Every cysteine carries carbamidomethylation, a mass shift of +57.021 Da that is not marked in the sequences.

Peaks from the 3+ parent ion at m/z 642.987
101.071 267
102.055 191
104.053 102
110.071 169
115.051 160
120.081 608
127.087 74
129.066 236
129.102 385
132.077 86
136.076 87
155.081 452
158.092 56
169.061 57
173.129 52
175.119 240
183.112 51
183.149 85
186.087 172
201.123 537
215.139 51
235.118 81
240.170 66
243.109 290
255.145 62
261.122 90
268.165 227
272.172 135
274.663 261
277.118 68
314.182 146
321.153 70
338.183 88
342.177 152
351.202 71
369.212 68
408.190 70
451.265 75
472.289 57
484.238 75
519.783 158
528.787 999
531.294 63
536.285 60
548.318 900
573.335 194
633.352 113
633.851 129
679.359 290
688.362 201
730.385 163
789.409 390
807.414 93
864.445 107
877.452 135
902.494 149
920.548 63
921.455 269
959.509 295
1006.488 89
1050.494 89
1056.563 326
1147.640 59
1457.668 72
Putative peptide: AGGGVKPYFEGGQMPIYR
Assignment confidence: 99%
Modified residues: none | Chemical formula: C88H131N23O24S | Calculated mass: 1925.9458 Da | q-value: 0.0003 | Neutral mass: 1925.939 Da
Annotation: a2 at 101.071 | imm. E at 102.055 | imm. M at 104.053 | internal GG at 115.051 | imm. F at 120.081 | b2 at 129.066 | imm. Y at 136.076 | a3 at 158.092 | y1 at 175.119 | b3 at 186.087 | b4 at 243.109 | internal PY at 261.122 | y4²⁺ at 274.663 | internal FE at 277.118 | a5 at 314.182 | y2-NH3 at 321.153 | y2 at 338.183 | b5 at 342.177 | internal PYF at 408.190 | y3 at 451.265 | y4-NH3 at 531.294 | internal KPYF at 536.285 | y4 at 548.318 | y5 at 679.359 | b8 at 730.385 | y6 at 807.414 | y7 at 864.445 | b9 at 877.452 | y8 at 921.455 | b10 at 1006.488 | y9 at 1050.494 | y12 at 1457.668

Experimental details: Proteolysis: trypsin. Instrument = Q Exactive HF; fragmentation = HCD.